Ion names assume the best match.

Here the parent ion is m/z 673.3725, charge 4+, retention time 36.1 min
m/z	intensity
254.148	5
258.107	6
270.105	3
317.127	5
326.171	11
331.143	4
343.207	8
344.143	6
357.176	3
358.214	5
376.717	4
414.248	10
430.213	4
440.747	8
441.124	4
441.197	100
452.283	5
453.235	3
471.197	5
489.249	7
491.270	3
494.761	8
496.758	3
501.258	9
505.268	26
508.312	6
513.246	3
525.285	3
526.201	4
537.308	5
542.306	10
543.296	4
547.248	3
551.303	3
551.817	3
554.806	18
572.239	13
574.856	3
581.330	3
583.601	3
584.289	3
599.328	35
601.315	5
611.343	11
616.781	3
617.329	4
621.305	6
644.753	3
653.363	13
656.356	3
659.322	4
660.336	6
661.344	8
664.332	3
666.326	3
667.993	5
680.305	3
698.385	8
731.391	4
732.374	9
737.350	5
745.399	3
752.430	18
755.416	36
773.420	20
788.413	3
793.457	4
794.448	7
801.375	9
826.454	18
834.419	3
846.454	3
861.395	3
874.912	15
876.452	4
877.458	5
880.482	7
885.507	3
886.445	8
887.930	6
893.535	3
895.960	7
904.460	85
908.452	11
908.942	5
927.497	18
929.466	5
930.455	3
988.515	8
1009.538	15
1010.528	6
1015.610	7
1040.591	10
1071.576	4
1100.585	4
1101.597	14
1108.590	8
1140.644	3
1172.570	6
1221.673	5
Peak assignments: 317.127 = internal GC(cam)V; 331.143 = internal LGC(cam); 343.207 = y3; 357.176 = internal VQE; 376.717 = b8^2; 414.248 = y4; 430.213 = internal LGC(cam)V; 440.747 = b9^2; 496.758 = b10-NH3^2; 505.268 = b10^2; 525.285 = y5-NH3; 542.306 = y5; 554.806 = b11^2; 599.328 = y6; 611.343 = b12^2; 653.363 = b7; 698.385 = y7; 752.430 = b8; 755.416 = y8; 826.454 = y9; 880.482 = b9; 927.497 = y10; 988.515 = b20-NH3^2; 1009.538 = b10; 1040.591 = y11; 1108.590 = b11; 1221.673 = b12
ID: AGVKPEAVQEVILGC(cam)VLTAGVGQAPAR
Reliability: 99%
PTMs: carbamidomethylation on C15
Monoisotopic mass: 2689.4585 Da
Intensity explained: 36%
Backbone bonds with an ion: 15 of 26
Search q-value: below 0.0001
Organism: Myxococcus xanthus
Order taken from the database: A1-A7, L13-V16, P25-R27

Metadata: Source organism: Myxococcus xanthus DK 1622. Sample details: strain: DK1622 background; material: cells. Proteins were digested with trypsin. Spectra were recorded on Orbitrap Exploris 480 using HCD fragmentation.